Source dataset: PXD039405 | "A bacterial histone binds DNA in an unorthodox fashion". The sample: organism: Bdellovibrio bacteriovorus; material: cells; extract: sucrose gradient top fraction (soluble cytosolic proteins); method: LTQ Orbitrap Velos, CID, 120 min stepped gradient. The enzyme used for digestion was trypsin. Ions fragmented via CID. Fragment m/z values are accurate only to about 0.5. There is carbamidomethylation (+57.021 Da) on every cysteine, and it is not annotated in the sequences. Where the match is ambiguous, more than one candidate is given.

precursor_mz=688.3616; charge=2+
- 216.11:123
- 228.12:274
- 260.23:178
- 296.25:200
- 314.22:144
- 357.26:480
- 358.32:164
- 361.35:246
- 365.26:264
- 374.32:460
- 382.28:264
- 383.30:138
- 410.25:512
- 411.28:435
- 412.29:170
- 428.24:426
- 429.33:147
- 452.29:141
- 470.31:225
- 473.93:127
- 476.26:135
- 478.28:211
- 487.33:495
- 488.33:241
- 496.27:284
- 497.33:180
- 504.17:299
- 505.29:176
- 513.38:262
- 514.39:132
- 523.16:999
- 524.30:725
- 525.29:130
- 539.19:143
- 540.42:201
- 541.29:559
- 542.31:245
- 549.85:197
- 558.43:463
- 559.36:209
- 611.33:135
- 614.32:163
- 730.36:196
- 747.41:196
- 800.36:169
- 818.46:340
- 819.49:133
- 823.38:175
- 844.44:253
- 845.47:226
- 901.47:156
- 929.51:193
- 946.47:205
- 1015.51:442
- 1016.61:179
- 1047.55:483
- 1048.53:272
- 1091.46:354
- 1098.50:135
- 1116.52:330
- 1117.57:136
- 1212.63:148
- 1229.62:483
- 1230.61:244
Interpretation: NTLTQADRDTIK (confident, 99%)
Molecular formula: C56H98N18O22; Mass error: -1.2 ppm; Explained intensity: 41%; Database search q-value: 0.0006; From protein: Peptidase M10 metallopeptidase domain-containing protein (B9G79_16935, A0A1Z3NCC7); Species: Bdellovibrio bacteriovorus; Order not fixed by the main ion series: N1-T2, D7-R8
Ion assignments:
y2: 260.23
y3: 361.35
y4: 476.26
y6: 747.41
y6++: 374.32
y7: 818.46
y8: 946.47
y8++: 473.93
y9: 1047.55
b2: 216.11
b5: 558.43
b9: 1015.51
b10: 1116.52
b11: 1229.62
y6-NH3: 730.36
y8-NH3: 929.51
b5-NH3: 541.29
b6-H2O: 611.33
b10-H2O: 1098.50
b11-NH3: 1212.63
b5-NH3 M+1: 542.31
b5 M+1: 559.36
y7 M+1: 819.49
b9 M+1: 1016.61
y9 M+1: 1048.53
b10 M+1: 1117.57
b11 M+1: 1230.61